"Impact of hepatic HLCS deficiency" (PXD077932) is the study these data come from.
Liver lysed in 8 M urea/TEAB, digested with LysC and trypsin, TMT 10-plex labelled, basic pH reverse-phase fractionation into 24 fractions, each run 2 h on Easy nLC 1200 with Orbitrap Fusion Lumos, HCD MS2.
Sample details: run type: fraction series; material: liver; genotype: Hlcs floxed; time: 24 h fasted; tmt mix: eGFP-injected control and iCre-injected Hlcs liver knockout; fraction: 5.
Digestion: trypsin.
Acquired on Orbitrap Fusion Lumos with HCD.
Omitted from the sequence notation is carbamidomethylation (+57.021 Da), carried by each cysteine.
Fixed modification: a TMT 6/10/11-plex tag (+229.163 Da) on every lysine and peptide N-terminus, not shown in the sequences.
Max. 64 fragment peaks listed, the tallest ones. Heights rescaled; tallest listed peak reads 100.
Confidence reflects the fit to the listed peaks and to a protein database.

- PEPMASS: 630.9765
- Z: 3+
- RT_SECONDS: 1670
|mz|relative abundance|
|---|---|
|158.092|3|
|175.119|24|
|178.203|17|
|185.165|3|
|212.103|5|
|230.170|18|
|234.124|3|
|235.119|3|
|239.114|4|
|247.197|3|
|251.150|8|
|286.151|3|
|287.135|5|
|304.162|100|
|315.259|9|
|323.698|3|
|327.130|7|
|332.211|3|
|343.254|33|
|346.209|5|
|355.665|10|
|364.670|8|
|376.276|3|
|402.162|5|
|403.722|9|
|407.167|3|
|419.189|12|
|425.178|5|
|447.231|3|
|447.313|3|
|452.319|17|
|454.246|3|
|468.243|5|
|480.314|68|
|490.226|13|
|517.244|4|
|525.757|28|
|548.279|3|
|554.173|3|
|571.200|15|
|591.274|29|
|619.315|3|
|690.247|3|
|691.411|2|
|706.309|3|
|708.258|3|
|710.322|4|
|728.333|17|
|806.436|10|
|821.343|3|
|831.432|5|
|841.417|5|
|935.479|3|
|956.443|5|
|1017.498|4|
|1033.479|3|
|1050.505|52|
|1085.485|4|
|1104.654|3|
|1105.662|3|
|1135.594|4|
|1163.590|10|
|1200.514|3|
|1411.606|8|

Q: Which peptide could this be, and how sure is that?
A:
- LHPNDEDIHTAN(deam)ER: 99%

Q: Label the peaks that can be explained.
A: [(158.092, "y1-NH3"), (175.119, "y1"), (212.103, "PN internal"), (230.170, "tag ion"), (235.119, "HP internal"), (239.114, "HT internal"), (251.150, "IH internal"), (286.151, "y2-H2O"), (287.135, "y2-NH3"), (304.162, "y2"), (315.259, "a1"), (327.130, "PND internal"), (343.254, "b1"), (346.209, "b4++"), (355.665, "y6-H2O++"), (364.670, "y6++"), (402.162, "y3-NH3"), (403.722, "b5++"), (419.189, "y3"), (425.178, "HTAN(deam) internal"), (452.319, "a2"), (468.243, "b6++"), (480.314, "b2"), (490.226, "y4"), (517.244, "b7-NH3++"), (525.757, "b7++"), (571.200, "PNDED internal"), (591.274, "y5"), (691.411, "b4"), (706.309, "y12++"), (710.322, "y6-H2O"), (728.333, "y6"), (806.436, "b5"), (841.417, "y7"), (935.479, "b6"), (956.443, "y8"), (1033.479, "b7-NH3"), (1050.505, "b7"), (1085.485, "y9"), (1135.594, "a8"), (1163.590, "b8"), (1200.514, "y10"), (1411.606, "y12")]